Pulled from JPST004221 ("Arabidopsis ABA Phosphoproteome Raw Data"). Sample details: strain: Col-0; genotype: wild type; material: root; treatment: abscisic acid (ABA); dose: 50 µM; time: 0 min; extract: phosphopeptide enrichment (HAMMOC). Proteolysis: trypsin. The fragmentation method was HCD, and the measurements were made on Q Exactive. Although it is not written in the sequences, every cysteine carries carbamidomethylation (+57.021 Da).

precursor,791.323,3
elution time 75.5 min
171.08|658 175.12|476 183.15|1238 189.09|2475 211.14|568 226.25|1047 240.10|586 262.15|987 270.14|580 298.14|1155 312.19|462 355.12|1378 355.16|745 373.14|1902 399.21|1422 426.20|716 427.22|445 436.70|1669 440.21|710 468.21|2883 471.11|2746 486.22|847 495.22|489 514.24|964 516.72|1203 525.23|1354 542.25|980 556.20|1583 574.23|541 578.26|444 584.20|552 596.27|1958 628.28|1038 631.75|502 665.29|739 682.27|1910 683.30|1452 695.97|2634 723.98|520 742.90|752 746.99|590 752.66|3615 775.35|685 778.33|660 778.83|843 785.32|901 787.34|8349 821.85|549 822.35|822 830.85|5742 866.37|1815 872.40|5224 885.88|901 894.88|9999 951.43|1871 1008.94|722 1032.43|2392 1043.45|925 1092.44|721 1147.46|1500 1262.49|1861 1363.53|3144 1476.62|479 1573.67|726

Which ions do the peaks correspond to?
y1 = 175.12; y2 = 262.15; y3 = 399.21; y4 = 514.24; y5 = 628.28; y6 = 775.35; y7 = 872.40; y7^2 = 436.70; y8 = 1032.43; y8^2 = 516.72; y9 = 1147.46; y9^2 = 574.23; y10 = 1262.49; y10^2 = 631.75; y11 = 1363.53; y11^2 = 682.27; y12 = 1476.62; y13 = 1573.67; y13^2 = 787.34; y14^2 = 830.85; y15^2 = 866.37; y16^2 = 894.88; y17^2 = 951.43; y18^2 = 1008.94; y19^2 = 1092.44; b2 = 189.09; b4 = 471.11; b5 = 584.20; y13-H2O^2 = 778.33; y13-NH3^2 = 778.83; y14-H2O^2 = 821.85; y16-H2O^2 = 885.88; y19-H3PO4^2 = 1043.45; b2-H2O = 171.08; b4-H3PO4 = 373.14; b5-H3PO4 = 486.22; a5 = 556.20; parent-H2O^3 = 785.32; internal-PI-CO = 183.15; internal-PI = 211.14; internal-PIT = 312.19; internal-PITD = 427.22; internal-PITDD = 542.25; y14-H2O^2 isotope = 822.35

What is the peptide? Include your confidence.
STS(+79.97)DLGASPITDDCPFNDHSR (confidence 98%)

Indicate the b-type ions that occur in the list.
b2, b4 and b5.